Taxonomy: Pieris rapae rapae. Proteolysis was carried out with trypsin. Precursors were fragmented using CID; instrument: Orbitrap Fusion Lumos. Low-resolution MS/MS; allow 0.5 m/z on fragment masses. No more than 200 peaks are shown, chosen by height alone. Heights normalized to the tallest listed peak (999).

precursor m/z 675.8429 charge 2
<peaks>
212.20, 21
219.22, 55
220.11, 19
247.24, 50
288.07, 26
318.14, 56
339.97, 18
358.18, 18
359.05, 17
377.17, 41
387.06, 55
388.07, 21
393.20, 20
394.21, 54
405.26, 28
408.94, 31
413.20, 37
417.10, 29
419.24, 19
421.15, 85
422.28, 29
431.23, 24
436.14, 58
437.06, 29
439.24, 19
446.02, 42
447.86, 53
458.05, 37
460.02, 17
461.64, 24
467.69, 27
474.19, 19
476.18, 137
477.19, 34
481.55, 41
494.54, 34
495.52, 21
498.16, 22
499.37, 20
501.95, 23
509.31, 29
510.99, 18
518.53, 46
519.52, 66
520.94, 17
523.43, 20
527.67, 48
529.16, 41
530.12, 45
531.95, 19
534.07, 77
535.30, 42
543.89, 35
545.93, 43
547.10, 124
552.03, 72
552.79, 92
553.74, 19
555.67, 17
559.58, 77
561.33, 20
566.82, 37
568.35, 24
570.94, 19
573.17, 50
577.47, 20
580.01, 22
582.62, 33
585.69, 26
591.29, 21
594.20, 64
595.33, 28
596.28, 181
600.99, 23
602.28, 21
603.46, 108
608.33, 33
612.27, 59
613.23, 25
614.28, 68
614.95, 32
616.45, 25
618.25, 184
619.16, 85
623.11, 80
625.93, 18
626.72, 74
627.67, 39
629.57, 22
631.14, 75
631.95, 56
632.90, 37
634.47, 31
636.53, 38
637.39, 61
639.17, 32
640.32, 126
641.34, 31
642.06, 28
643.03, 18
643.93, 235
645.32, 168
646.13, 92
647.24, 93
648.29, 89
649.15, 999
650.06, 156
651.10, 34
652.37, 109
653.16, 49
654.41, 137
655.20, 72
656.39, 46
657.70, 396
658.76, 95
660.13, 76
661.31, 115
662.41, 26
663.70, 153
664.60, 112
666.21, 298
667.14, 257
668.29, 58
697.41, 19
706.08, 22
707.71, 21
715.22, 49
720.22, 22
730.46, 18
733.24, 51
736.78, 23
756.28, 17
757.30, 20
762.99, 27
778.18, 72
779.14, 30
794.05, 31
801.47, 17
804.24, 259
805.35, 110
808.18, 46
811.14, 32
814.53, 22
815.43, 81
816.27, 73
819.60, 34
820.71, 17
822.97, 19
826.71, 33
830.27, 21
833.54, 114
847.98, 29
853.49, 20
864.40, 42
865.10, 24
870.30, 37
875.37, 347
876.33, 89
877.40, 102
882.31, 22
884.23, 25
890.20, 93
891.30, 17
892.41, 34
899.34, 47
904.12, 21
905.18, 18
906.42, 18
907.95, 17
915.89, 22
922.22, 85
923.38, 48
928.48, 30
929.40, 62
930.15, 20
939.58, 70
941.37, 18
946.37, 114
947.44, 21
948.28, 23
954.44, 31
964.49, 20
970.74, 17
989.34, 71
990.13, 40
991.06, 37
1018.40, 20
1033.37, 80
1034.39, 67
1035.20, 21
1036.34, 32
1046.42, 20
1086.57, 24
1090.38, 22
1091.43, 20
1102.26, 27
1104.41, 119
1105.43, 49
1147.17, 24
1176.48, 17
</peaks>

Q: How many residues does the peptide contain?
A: It contains 12 residues.

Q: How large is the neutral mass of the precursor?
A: M = (m/z − 1.00728) × 2 = 1349.671 Da.

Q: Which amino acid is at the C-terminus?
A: Residue: arginine (R).

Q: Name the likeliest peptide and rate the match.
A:
  VFASAAWDNTLR - very high, 99%

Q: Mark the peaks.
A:
y2 288.07
y5 618.25
y6 804.24
y7 875.37
y8 946.37
y9 1033.37
y10 1104.41
y10++ 552.79
b3 318.14
b5 476.18
b6 547.10
b7 733.24
b11 1176.48
y8-NH3 929.40
b6-H2O 529.16
b7-H2O 715.22
b8-H2O 830.27
a4 377.17
b5 isotope 477.19
y5 isotope 619.16
y6 isotope 805.35
y7 isotope 876.33
y8 isotope 947.44
y9 isotope 1034.39
y10 isotope 1105.43

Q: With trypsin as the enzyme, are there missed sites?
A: No site was missed.

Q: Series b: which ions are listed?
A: b3, b5, b6, b7 and b11.